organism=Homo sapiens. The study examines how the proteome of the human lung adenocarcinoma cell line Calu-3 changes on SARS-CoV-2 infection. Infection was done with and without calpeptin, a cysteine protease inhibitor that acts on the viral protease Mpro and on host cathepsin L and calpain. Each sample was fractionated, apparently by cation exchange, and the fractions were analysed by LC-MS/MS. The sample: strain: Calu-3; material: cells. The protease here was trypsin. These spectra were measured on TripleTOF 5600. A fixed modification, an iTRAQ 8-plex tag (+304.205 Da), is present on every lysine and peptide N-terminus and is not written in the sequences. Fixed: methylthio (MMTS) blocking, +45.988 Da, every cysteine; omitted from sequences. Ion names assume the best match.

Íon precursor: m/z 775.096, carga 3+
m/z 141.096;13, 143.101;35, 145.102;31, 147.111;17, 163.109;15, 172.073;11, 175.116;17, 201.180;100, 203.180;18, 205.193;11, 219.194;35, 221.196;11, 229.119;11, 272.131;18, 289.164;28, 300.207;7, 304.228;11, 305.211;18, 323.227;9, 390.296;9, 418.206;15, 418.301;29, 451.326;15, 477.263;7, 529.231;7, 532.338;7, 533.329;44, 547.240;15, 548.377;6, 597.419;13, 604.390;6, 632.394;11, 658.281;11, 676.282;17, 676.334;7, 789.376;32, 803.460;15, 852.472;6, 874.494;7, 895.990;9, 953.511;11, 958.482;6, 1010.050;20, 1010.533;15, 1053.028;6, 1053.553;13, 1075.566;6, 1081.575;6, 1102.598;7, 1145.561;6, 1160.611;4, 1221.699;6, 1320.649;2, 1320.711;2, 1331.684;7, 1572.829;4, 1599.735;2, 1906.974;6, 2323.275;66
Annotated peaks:
- 175.116: y(1)+
- 289.164: y(2)+
- 418.206: y(3)+
- 547.240: y(4)+
- 676.282: y(5)+
- 789.376: y(6)+
- 895.990: y(13)++
- 953.511: y(14)++
- 418.301: b(1)+
- 533.329: b(2)+
- 632.394: b(3)+
- 803.460: b(5)+
- 874.494: b(6)+
- 1102.598: b(8)+
- 272.131: y(2)-NH3+
- 529.231: y(4)-H2O+
- 658.281: y(5)-H2O+
- 390.296: a(1)+
- 604.390: a(3)+
- 2323.275: prec+
- 305.211: intact tag
Leading candidate: LDVGNAEVKLEEENR, confident, 99%
PTMs: only the fixed ones
Chemical formula: C85[13C]14H167N27[15N]2O34
Cleavages seen: 12 of 14
Protein match: B-cell receptor-associated protein 31 (BCAP31, P51572)
Taxon: Homo sapiens
Measured neutral mass: 2322.266 Da
Order not shown by the fragments: G4-N5, E7-V8